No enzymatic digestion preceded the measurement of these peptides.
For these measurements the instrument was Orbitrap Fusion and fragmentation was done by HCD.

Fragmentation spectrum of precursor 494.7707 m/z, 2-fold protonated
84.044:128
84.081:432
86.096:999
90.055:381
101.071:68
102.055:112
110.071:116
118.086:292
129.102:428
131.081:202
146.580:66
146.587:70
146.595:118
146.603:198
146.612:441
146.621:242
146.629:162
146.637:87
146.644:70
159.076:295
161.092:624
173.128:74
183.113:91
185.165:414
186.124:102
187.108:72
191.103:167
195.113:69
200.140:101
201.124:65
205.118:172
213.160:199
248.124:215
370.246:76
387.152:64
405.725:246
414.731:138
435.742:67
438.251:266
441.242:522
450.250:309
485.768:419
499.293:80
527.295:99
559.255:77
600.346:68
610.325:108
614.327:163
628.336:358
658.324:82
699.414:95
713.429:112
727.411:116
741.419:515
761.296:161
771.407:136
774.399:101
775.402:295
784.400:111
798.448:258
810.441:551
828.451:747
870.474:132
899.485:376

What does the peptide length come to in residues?
9 amino acid residues.

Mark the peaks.
imm E-H2O: 84.044
imm K-NH3: 84.081
imm L/I: 86.096
y1: 90.055
imm Q: 101.071
imm E: 102.055
internal SA-CO: 131.081
internal SA: 159.076
y2: 161.092
internal LS-CO: 173.128
internal LS-H2O: 183.113
internal LS: 201.124
y3: 248.124
b3: 370.246
internal QEE: 387.152
b7-H2O++: 405.725
b7++: 414.731
b8-H2O++: 441.242
b8++: 450.250
precursor-H2O++: 485.768
b4: 499.293
b5-H2O: 610.325
b5: 628.336
b6: 741.419
b7-H2O: 810.441
b7: 828.451
b8: 899.485

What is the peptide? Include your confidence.
* KLQEELSAA (prob. 0.99)

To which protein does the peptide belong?
RUN and FYVE domain-containing protein 1 (RUFY1, Q96T51), residues 338 to 346.

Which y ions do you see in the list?
y1, y2 and y3.

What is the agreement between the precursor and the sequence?
The calculated m/z is 494.7691, so the error is +3.2 ppm.